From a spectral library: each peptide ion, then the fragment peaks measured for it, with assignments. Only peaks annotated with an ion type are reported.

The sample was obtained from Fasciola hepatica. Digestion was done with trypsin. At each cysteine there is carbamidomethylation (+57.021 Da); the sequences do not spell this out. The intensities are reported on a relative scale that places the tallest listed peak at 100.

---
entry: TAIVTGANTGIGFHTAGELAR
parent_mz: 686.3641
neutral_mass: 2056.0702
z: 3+
m_z: [173.089, 286.178, 385.248, 468.283, 486.291, 545.299, 614.817, 616.349, 717.381, 722.379, 786.392, 854.443, 877.944, 943.005, 1001.511, 1058.542, 1171.613, 1228.645, 1329.678, 1514.793, 1554.749, 1654.810, 1672.833, 1771.899]
y: [10, 30, 12, 9, 10, 8, 8, 8, 11, 11, 29, 16, 7, 11, 10, 15, 6, 16, 6, 11, 6, 12, 100, 69]
annotation: ["b(2)", "b(3)", "b(4)", "b(5)-H2O", "b(5)", "y(5)", "y(12)++", "y(6)", "y(7)", "y(14)++", "y(16)++", "y(8)", "y(18)-NH3++", "y(19)++", "y(9)", "y(10)", "y(11)", "y(12)", "y(13)", "y(15)", "y(16)-NH3", "y(17)-H2O", "y(17)", "y(18)"]
Confidence: very strong

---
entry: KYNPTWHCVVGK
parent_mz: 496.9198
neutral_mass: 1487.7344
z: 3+
m_z: [129.104, 204.134, 303.203, 350.183, 389.181, 406.207, 490.922, 491.245, 599.293, 604.316, 680.824, 790.398, 885.446, 1083.540, 1087.462, 1342.635]
y: [63, 26, 17, 25, 21, 24, 17, 72, 53, 24, 40, 17, 52, 100, 27, 40]
annotation: ["y(1)-H2O", "y(2)", "y(3)", "y(6)++", "b(3)-NH3", "b(3)", "p-H2O+++", "p-NH3+++", "y(10)++", "b(5)", "y(11)++", "b(6)", "y(7)", "y(9)", "b(8)", "b(11)"]
Confidence: very strong

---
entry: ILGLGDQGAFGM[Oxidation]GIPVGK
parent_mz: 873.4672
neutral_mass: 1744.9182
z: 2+
m_z: [199.179, 204.132, 227.171, 284.202, 400.254, 570.361, 697.378, 760.381, 774.423, 921.484, 1049.549, 1176.574, 1177.597, 1233.614, 1282.674, 1292.627, 1328.650, 1346.691, 1349.645, 1519.757]
y: [4, 7, 5, 7, 100, 8, 5, 8, 9, 9, 14, 6, 5, 9, 4, 5, 7, 15, 11, 6]
annotation: ["a(2)", "y(2)", "b(2)", "b(3)", "y(4)", "y(6)", "b(7)", "y(16)++", "y(8)", "y(9)", "y(11)", "b(12)", "y(12)", "b(13)", "b(14)-CH4SO", "y(13)", "b(14)-H2O", "b(14)", "y(14)", "y(16)"]
Confidence: very strong

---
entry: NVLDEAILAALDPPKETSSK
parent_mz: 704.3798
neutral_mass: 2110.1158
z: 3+
m_z: [186.125, 214.119, 245.077, 327.204, 542.280, 678.860, 726.404, 776.407, 873.470, 892.964, 940.514, 988.499, 1101.562, 1172.630, 1243.642, 1356.722, 1469.810, 1540.864, 1669.879, 1898.011]
y: [27, 18, 4, 9, 10, 3, 4, 6, 87, 22, 4, 6, 9, 11, 6, 7, 7, 8, 6, 100]
annotation: ["a(2)", "b(2)", "int. DE", "b(3)", "y(10)-H2O++", "y(13)++", "y(14)-H2O++", "y(7)", "y(8)", "y(17)++", "y(18)-H2O++", "y(9)", "y(10)", "y(11)", "y(12)", "y(13)", "y(14)", "y(15)", "y(16)", "y(18)"]
Confidence: very strong

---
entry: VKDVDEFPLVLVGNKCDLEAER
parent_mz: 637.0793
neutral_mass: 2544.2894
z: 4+
m_z: [120.079, 375.196, 399.233, 465.739, 504.239, 617.325, 686.326, 702.356, 732.348, 833.390, 892.374, 1043.532, 1142.592, 1173.526, 1255.700, 1290.614, 1502.770, 1712.894]
y: [8, 19, 7, 8, 8, 13, 25, 100, 19, 23, 32, 58, 21, 24, 30, 79, 59, 24]
annotation: ["imm. F", "y(3)", "int. VGNK", "b(8)++", "y(4)", "y(5)", "b(6)", "y(12)++", "y(6)", "b(7)", "y(7)", "b(9)", "b(10)", "y(10)-H2O", "b(11)", "y(11)", "y(13)", "y(15)"]
Confidence: very strong

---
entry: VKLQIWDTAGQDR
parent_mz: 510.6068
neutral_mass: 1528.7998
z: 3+
m_z: [290.148, 323.242, 469.308, 475.229, 492.772, 504.606, 582.396, 586.278, 642.819, 647.305, 762.339, 883.518, 930.405, 984.549]
y: [13, 10, 10, 100, 24, 20, 25, 13, 14, 43, 45, 20, 10, 21]
annotation: ["y(2)", "b(3)-H2O", "b(4)", "y(4)", "b(8)++", "p-H2O+++", "b(5)", "y(10)-H2O++", "y(11)-H2O++", "y(6)", "y(7)", "b(7)", "y(8)-H2O", "b(8)"]
Confidence: very strong